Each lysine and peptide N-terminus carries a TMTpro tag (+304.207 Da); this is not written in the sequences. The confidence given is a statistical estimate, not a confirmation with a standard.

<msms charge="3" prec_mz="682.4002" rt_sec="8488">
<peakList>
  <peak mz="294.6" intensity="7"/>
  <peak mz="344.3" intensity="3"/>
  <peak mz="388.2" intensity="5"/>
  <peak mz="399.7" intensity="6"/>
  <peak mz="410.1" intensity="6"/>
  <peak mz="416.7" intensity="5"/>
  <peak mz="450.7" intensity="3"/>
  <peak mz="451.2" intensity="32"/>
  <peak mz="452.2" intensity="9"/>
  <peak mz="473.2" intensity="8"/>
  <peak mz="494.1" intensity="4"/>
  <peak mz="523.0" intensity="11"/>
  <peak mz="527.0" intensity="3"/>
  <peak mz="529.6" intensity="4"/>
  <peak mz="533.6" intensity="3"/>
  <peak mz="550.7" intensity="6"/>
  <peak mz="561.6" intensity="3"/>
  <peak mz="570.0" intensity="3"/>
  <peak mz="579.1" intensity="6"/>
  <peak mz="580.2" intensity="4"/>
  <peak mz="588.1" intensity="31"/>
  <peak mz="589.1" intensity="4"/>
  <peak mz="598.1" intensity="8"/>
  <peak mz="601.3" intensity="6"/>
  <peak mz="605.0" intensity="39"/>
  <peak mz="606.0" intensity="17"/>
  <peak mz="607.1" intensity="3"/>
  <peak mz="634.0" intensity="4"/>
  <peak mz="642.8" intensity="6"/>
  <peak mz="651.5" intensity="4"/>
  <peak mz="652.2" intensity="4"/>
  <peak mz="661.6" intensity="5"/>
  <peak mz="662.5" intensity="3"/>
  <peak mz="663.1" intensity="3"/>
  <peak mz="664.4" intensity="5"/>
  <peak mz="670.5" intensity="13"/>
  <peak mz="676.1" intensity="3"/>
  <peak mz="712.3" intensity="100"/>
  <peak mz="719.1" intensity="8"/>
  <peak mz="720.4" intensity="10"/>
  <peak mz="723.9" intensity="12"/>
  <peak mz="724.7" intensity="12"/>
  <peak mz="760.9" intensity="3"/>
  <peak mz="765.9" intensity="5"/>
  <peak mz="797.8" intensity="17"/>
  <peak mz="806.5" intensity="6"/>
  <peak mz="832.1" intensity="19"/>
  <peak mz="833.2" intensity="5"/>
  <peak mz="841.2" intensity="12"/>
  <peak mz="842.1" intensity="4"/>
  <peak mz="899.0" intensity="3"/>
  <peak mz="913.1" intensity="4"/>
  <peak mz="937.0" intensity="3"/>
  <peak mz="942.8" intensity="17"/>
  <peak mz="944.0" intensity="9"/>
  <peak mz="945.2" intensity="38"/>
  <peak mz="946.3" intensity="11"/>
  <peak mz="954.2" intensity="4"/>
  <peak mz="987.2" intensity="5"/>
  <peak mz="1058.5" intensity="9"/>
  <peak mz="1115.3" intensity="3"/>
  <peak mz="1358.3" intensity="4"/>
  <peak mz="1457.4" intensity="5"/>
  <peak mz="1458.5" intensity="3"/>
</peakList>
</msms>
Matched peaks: 451.2 = y1, 588.1 = y2, 987.2 = y6, 494.1 = y6++, 550.7 = y7++, 806.5 = y12++, 719.1 = b4, 832.1 = b5, 945.2 = b6, 473.2 = b6++, 1058.5 = b7, 529.6 = b7++, 1115.3 = b8, 1358.3 = b10, 1457.4 = b11, 797.8 = b12++, 570.0 = y2-H2O, 598.1 = y8-H2O++, 670.5 = b10-H2O++, 720.4 = y10++ or b11-H2O++, 452.2 = y1 iso1, 589.1 = y2 iso1, 833.2 = b5 iso1, 946.3 = b6 iso1, 1458.5 = b11 iso1
Call: EGDLILLGNEVHK (confidence 99%)
Formula: C79[13C]14H155N19[15N]4O27 | Monoisotopic mass: 2044.1814 Da | From protein: Gene 40 protein (40, O48396) | Residues: 22-34

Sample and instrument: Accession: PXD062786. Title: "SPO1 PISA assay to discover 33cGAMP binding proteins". Taxon: Bacillus phage SPO1. Recorded for this sample: material: phage-infected cell lysate; extract: soluble protein after heat treatment (PISA); multiplexed conditions: buffer control, 3′3′-cGAMP 200 µM, 3′3′-cGG 200 µM; heat gradient 48–58 °C. The peptides come from proteins digested with trypsin. Fragmentation by CID; spectra measured on Orbitrap Eclipse. Fragment masses are of low resolution, good to about 0.5 m/z.